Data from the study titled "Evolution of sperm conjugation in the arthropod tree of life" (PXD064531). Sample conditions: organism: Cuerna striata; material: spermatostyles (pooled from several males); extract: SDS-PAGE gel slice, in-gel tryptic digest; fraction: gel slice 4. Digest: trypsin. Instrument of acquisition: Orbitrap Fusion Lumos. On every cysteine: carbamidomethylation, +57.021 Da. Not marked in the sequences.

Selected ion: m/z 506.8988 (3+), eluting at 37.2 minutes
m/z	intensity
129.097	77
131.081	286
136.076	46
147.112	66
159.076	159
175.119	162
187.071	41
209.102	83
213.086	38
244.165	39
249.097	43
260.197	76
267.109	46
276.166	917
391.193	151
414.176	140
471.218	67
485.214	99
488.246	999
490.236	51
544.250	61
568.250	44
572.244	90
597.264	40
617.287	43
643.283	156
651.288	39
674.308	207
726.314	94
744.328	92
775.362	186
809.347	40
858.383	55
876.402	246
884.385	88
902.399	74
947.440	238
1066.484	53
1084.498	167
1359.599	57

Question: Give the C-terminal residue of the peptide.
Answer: R (arginine).

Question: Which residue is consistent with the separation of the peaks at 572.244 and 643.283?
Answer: The two peaks differ by 71.039; this matches alanine (A), residue mass 71.037.

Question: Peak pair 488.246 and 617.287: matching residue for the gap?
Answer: gap=129.041; residue=glutamate (E); residue mass=129.043

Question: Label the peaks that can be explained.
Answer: a2 at 131.081, b2 at 159.076, y1 at 175.119, internal GE at 187.071, internal HA at 209.102, internal PD at 213.086, internal EH-H2O at 249.097, internal EH at 267.109, y2 at 276.166, y3 at 391.193, internal FEH at 414.176, y4-NH3 at 471.218, internal AFEH at 485.214, y4 at 488.246, a5 at 544.250, b5 at 572.244, y5 at 617.287, b6 at 643.283, y6 at 674.308, b7-H2O at 726.314, b7 at 744.328, y7 at 775.362, y8 at 876.402, b9-H2O at 884.385, b9 at 902.399, y9 at 947.440, y10-H2O at 1066.484, y10 at 1084.498

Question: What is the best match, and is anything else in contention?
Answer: SAFEHATTGEPDTR
P(correct): 99%

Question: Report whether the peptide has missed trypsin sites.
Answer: Zero.

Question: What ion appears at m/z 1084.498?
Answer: At m/z 1084.498: y10, corresponding to the last 10 residues (HATTGEPDTR), charge 1+.

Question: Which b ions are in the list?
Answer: b2, b5, b6, b7 and b9.

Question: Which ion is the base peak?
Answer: At m/z 488.246 the ion is y4, which denotes the last 4 residues (PDTR), charge 1+.